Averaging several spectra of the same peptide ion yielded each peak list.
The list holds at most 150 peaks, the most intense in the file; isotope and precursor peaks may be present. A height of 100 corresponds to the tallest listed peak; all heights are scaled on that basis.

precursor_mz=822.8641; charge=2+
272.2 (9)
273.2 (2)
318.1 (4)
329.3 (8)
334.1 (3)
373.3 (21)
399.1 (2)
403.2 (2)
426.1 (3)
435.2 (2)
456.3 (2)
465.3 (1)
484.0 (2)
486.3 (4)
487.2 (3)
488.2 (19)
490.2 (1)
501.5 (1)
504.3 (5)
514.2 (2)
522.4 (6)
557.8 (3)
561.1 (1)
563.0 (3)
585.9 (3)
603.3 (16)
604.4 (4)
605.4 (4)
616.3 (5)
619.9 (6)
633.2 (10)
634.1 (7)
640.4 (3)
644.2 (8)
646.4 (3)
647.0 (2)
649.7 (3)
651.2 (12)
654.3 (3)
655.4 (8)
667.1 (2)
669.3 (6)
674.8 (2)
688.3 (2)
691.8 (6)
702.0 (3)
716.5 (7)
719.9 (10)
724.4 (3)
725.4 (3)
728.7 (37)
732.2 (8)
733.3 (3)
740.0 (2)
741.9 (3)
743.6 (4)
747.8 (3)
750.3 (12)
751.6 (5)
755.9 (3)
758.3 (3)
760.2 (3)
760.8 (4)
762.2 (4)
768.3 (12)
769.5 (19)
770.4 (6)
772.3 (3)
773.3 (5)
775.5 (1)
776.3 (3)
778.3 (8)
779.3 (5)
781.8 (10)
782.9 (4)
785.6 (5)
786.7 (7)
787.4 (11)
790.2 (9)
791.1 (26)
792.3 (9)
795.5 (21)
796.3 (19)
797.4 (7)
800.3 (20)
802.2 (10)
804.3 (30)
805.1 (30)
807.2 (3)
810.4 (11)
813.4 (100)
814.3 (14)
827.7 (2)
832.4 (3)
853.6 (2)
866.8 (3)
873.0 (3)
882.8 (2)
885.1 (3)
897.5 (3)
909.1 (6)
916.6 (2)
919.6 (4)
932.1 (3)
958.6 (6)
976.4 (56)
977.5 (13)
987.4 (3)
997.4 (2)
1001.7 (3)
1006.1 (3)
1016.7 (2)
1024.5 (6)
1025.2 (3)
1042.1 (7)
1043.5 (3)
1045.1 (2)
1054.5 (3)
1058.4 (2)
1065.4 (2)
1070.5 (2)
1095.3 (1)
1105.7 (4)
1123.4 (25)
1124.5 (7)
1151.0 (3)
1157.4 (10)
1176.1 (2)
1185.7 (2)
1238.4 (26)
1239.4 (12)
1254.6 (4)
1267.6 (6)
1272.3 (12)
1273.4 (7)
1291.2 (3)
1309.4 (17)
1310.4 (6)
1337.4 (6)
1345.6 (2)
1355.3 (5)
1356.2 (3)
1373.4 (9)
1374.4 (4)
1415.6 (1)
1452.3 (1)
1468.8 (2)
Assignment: STFADM[Oxidation]YPLDDTPR
Certainty: near certain
Alternative assignments: none close
PTMs: oxidation on M6
Monoisotopic mass: 1643.7137 Da
Intensity explained: 46%
Species: Schizosaccharomyces pombe
Matched peaks:
y2: 272.2
y3: 373.3
y4: 488.2
y5: 603.3
y7: 813.4
y8: 976.4
y9: 1123.4
y10: 1238.4
y11: 1309.4
y11^2: 655.4
y12^2: 728.7
b6: 669.3
b7: 832.4
b10: 1157.4
b11: 1272.3
b12: 1373.4
y12-H2O^2: 719.9
b3-H2O: 318.1
b6-H2O: 651.2
a7: 804.3
y5 13C: 604.4
y7 13C: 814.3
y8 13C: 977.5
y9 13C: 1124.5
y10 13C: 1239.4
b11 13C: 1273.4
y11 13C: 1310.4
b12 13C: 1374.4

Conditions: Species sampled: Schizosaccharomyces pombe. For these spectra the fragmentation method was CID. The fragment scans are low resolution (about ±0.5 m/z).